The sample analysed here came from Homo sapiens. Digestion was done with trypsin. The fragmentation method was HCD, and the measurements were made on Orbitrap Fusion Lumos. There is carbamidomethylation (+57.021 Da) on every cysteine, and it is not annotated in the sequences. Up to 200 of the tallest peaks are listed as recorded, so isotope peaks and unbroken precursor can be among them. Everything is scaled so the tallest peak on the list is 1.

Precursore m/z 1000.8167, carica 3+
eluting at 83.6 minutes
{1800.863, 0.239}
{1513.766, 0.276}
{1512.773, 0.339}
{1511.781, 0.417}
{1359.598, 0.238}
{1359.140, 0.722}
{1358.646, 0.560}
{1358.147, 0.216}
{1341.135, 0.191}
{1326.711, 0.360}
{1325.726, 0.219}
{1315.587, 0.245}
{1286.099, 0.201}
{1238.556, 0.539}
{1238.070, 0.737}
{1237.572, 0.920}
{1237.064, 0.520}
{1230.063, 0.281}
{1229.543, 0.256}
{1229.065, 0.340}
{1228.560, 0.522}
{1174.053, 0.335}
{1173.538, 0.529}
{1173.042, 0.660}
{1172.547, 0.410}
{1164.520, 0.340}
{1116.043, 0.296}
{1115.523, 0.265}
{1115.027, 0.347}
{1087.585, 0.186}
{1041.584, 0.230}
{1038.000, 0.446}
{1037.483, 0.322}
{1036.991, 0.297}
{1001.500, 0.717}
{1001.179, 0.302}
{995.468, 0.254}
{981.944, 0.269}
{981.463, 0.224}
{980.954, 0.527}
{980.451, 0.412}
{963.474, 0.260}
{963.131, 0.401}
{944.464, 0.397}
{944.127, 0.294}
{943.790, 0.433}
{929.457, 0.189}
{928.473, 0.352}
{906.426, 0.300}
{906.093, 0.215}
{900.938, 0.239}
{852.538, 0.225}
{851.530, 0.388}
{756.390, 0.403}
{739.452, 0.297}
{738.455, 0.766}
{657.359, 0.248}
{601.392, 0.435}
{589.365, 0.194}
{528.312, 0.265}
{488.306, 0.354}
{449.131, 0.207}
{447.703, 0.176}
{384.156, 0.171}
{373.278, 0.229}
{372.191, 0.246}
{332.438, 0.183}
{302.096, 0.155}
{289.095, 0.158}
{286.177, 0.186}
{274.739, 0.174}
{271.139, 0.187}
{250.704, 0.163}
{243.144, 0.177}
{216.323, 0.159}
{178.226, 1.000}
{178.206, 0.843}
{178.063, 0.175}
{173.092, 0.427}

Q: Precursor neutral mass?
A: 2999.428 Da. Working: subtract the proton mass 1.00728 from the m/z, then multiply by 3.

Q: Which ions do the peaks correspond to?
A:
373.278 y3 +LIK
488.306 y4 +D
601.392 y5 +L
738.455 y6 +H
851.530 y7 +L
1325.726 y10 +CQW
1511.781 y12 +GE
756.390 y12 2+
980.451 y15 2+ +CCQ
1036.991 y16 2+ +L
1115.027 y18 2+ +GV
1172.547 y19 2+ +D
1237.064 y20 2+ +E
1358.147 y21 2+ +K[+114.0429]
173.092 b2 +TA
286.177 b3 +L
528.312 b4 +K[+114.0429]
657.359 b5 +E
928.473 b8 +DGV
1228.560 y20-NH3 2+
302.096 internal EDG
739.452 y6 13C
852.538 y7 13C
980.954 y15 2+ 13C
981.463 y15 2+ 13C2
1115.523 y18 2+ 13C
1173.042 y19 2+ 13C
1173.538 y19 2+ 13C2
1229.065 y20-NH3 2+ 13C
1237.572 y20 2+ 13C
1238.070 y20 2+ 13C2
1358.646 y21 2+ 13C
1359.140 y21 2+ 13C2
1512.773 y12 13C
1513.766 y12 13C2

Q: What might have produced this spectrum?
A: TALK[+114.0429]EDGVLCCQGECQWLHLDLIK (99%)

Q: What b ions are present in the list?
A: b2, b3, b4, b5 and b8.